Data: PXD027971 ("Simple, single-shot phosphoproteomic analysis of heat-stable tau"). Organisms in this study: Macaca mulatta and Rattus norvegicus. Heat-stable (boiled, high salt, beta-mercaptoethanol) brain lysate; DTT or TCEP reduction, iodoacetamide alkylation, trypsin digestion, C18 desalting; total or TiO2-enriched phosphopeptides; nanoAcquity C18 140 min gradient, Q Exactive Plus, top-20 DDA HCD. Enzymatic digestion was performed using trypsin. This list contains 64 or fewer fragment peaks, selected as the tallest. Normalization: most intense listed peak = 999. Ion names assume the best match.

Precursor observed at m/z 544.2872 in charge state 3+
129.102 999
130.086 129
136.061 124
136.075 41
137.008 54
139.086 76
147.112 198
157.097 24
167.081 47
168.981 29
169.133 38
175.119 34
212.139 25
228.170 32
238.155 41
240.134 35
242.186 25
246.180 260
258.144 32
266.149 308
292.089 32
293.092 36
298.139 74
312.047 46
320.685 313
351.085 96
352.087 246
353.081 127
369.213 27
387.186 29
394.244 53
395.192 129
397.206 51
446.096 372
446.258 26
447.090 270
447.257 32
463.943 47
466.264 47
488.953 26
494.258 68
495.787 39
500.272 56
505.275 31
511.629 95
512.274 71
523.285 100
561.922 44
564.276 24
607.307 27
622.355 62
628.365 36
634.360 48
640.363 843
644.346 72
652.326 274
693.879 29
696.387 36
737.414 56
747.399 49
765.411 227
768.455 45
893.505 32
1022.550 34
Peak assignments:
| m/z | ion |
|---|---|
| 147.112 | y1+ |
| 246.180 | y2+ |
| 446.258 | y4+ |
| 640.363 | y6+ |
| 320.685 | y6++ |
| 768.455 | y7+ |
| 634.360 | y11++ |
| 129.102 | y1-H2O+ |
| 130.086 | y1-NH3+ |
| 228.170 | y2-H2O+ |
| 622.355 | y6-H2O+ |
| 167.081 | b2-H3PO4+ |
| 266.149 | b3-H3PO4+ |
| 394.244 | b4-H3PO4+ |
| 523.285 | b5-H3PO4+ |
| 652.326 | b6-H3PO4+ |
| 765.411 | b7-H3PO4+ |
| 893.505 | b8-H3PO4+ |
| 447.257 | b8-H3PO4++ |
| 495.787 | b9-H3PO4++ |
| 644.346 | b12-H3PO4++ |
| 693.879 | b13-H3PO4++ |
| 511.629 | precursor-H3PO4+++ |
| 240.134 | internal KE-H2O |
| 242.186 | internal IK |
| 258.144 | internal KE |
| 298.139 | internal PAE |
| 387.186 | internal KEE |
| 395.192 | internal PPAE |
| 397.206 | internal PAEV |
| 494.258 | internal PPAEV |
| 500.272 | internal KEEI |
| 696.387 | internal PVKEEI |
Best hit: S(ph)PVKEEIKPPAEVK
Match probability: 99%
Formula: C70H120N17O25P | Monoisotopic mass: 1629.8379 Da | Matched intensity: 68% | Cleavages seen: 6 of 13 | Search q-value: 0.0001 | Residues the ladder does not order: S1-V3, K4-I7, A11-E12